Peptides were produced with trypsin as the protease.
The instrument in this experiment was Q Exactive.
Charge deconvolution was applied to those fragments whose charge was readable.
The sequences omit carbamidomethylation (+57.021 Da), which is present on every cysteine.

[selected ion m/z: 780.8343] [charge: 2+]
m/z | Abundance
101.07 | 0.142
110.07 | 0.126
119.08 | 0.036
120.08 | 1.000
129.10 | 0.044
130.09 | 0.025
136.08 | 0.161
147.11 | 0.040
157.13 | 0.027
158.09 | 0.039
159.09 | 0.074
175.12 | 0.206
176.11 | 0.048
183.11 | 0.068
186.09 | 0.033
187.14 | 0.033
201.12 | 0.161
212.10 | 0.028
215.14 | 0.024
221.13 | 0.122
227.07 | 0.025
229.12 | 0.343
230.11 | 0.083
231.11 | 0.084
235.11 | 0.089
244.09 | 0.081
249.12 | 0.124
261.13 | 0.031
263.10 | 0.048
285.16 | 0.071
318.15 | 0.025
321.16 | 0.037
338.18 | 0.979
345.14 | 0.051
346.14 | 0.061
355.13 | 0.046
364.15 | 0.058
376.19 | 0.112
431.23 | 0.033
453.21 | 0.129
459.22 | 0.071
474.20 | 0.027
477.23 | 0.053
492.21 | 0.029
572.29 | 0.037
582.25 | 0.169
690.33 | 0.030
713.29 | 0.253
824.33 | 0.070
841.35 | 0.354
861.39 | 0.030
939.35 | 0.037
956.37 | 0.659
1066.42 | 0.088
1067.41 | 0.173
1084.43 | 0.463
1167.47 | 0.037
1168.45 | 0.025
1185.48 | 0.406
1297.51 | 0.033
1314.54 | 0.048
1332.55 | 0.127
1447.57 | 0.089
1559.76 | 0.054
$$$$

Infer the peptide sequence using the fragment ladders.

Precursor (2+) at m/z 780.8343: neutral mass 1559.654 Da.

In the y series, reading runs from the C-terminus and begins at water plus a proton (19.018):
y1 175.12: +156.10 = R
y2 338.18: +163.06 = Y
y3 453.21: +115.03 = D
y4 582.25: +129.04 = E
y5 713.29: +131.04 = M
y6 841.35: +128.06 = Q
y7 956.37: +115.02 = D
y8 1084.43: +128.06 = Q
y9 1185.48: +101.05 = T
y10 1332.55: +147.07 = F
y11 1447.57: +115.02 = D
The last y ion falls 113.09 short of MH+, which corresponds to L/I

b series (read from the N-terminus; start 1.007, a proton):
b2 229.12: +228.11 = a gap consistent with D + L/I, or E + V, or M + P
b3 376.19: +147.07 = F
b4 477.23: +101.04 = T

The spectrum is assigned to LDFTQDQMEDYR, calculated mass 1559.656 Da. Telling L from I takes more than these masses.

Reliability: 0.99
Peak labels: 101.07 immonium Q | 120.08 immonium F | 136.08 immonium Y | 158.09 y1-NH3 | 175.12 y1 | 201.12 a2 | 212.10 int TQ-H2O | 221.13 int FT-CO | 229.12 b2 | 230.11 int TQ | 231.11 int FT-H2O | 235.11 int DF-CO | 244.09 int QD | 249.12 int FT | 263.10 int DF | 321.16 y2-NH3 | 338.18 y2 | 345.14 int TQD | 346.14 int DFT-H2O | 364.15 int DFT | 376.19 b3 | 453.21 y3 | 459.22 b4-H2O | 477.23 b4 | 492.21 int DFTQ | 582.25 y4 | 713.29 y5 | 841.35 y6 | 939.35 y7-NH3 | 956.37 y7 | 1066.42 y8-H2O | 1067.41 y8-NH3 | 1084.43 y8 | 1167.47 y9-H2O | 1168.45 y9-NH3 | 1185.48 y9 | 1314.54 y10-H2O | 1332.55 y10 | 1447.57 y11